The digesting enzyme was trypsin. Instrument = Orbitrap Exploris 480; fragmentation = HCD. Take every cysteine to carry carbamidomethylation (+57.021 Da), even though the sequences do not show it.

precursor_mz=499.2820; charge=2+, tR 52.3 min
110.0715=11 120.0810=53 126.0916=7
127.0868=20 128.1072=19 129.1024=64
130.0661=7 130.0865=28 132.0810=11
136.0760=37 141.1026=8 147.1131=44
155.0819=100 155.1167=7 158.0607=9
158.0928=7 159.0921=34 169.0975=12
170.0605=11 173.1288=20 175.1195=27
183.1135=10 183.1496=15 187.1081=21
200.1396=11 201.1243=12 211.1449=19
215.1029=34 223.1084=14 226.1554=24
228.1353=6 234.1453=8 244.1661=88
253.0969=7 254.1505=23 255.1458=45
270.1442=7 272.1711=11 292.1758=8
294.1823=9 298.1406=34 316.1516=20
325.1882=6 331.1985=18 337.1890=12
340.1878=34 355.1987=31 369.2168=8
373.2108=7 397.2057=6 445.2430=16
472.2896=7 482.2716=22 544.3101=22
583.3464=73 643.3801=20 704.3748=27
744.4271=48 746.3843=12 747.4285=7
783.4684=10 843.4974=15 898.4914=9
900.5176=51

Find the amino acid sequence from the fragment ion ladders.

At charge 2+, a precursor m/z of 499.2820 gives a neutral mass of 996.549 Da.

y-ion series, C-terminus onward, starting at 19.018 (water plus a proton):
y1 147.1131: +128.0953 = K
y2 244.1661: +97.0530 = P
y3 373.2108: +129.0447 = E
y5 583.3464: +210.1356 = tentatively L/I + P, order unknown
y7 783.4684: +200.1220 = tentatively L/I + S, or T + V, order unknown
y8 898.4914: +115.0230 = D
Subtracting the last y ion from MH+: 99.07 = V

From a start of one proton (1.007), the b ions read from the N-terminal end:
b2 215.1029: +214.0956 = tentatively D + V, order unknown
b3 316.1516: +101.0487 = T

From b 316.1516, y 583.3464 and the neutral mass: 99.07 = V

The steps fix VDTV<gap 210.1356>EPK, where a mass stands for residues that they leave open.

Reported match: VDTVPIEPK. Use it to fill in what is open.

PI weighs 210.137, for the gap of 210.1356.
Its calculated mass is 996.549 Da, and the precursor gives 996.549.

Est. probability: 99%
Annotated peaks: 129.1024 -> y1-H2O | 130.0865 -> y1-NH3 | 147.1131 -> y1 | 187.1081 -> a2 | 215.1029 -> b2 | 226.1554 -> y2-H2O | 244.1661 -> y2 | 292.1758 -> y5^2 | 298.1406 -> b3-H2O | 316.1516 -> b3 | 340.1878 -> internal PIE | 355.1987 -> y3-H2O | 373.2108 -> y3 | 397.2057 -> b4-H2O | 583.3464 -> y5 | 783.4684 -> y7 | 898.4914 -> y8